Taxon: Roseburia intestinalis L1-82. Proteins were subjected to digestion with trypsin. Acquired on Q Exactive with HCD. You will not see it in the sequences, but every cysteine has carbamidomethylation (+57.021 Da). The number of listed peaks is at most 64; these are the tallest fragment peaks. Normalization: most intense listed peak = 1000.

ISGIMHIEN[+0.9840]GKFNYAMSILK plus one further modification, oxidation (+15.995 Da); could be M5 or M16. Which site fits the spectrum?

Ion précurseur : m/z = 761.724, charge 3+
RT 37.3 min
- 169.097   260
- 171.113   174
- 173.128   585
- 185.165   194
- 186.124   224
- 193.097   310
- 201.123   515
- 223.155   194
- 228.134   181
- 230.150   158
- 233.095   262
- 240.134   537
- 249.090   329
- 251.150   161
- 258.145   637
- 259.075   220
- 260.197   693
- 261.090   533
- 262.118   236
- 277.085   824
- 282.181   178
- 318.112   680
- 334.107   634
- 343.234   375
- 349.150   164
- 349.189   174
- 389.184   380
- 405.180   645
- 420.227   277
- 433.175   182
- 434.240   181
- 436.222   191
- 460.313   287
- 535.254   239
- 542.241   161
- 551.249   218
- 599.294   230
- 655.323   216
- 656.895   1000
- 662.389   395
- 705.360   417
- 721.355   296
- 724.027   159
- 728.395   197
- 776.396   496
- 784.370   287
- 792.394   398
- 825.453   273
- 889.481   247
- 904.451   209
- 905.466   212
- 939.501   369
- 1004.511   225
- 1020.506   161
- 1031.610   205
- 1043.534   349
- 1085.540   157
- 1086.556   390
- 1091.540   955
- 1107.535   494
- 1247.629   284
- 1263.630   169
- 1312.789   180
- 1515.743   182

Modification site M5, peptide ISGIM[+15.9949]HIEN[+0.9840]GKFNYAMSILK. M5, not M16, is consistent with y6 at 662.389, y8 at 939.501 and y9 at 1086.556.

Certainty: probable
Identified fragments: 173.13 a2, 201.12 b2, 230.15 a3, 240.13 b3-H2O, 258.15 b3, 260.20 y2, 349.15 int. NYA, 405.18 int. SGIM[+15.9949], 460.31 y4, 535.25 b10²⁺, 599.29 b11²⁺, 655.32 b6, 662.39 y6, 724.03 y19³⁺, 825.45 y7, 939.50 y8, 1004.51 y17-H2O²⁺, 1085.54 y19²⁺, 1086.56 y9, 1515.74 y13